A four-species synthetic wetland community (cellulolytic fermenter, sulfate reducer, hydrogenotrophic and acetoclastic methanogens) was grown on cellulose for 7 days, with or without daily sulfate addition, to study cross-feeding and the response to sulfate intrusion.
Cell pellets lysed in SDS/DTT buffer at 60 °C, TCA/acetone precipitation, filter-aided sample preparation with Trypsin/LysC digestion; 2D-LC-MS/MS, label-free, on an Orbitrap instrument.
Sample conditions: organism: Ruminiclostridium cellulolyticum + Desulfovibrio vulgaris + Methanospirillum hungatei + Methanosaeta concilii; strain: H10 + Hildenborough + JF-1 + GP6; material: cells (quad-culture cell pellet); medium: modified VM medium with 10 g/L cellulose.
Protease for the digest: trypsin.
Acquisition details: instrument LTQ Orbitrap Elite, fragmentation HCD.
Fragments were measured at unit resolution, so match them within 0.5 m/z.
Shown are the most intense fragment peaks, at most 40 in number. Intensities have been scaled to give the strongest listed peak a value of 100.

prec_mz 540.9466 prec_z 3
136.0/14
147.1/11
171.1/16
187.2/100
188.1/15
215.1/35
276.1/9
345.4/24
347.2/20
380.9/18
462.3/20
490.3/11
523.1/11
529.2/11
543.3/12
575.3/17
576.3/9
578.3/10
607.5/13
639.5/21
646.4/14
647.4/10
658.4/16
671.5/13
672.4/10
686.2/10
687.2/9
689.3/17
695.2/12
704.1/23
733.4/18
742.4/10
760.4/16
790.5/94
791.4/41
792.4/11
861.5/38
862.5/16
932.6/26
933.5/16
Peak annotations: y1 at 147.1, a2 at 187.2, b2 at 215.1, y3 at 347.2, b8^2 at 380.9, y4 at 462.3, b5 at 490.3, b6-H2O at 543.3, y5 at 575.3, y6 at 646.4, b7 at 689.3, y15^2 at 704.1, y7 at 733.4, b8-H2O at 742.4, b8 or y16^2 at 760.4, y8 at 790.5, y8 13C at 791.4, y9 at 861.5, y9 13C at 862.5, y10 at 932.6, y10 13C at 933.5
Sequences that fit:
#1 TLSGMAQAAGSAIDSLK [0.99]
Modifications: none
Calculated mass: 1619.8189 Da
Error: -0.6 ppm
Backbone bonds with an ion: 11 of 16
Taxon: Ruminiclostridium cellulolyticum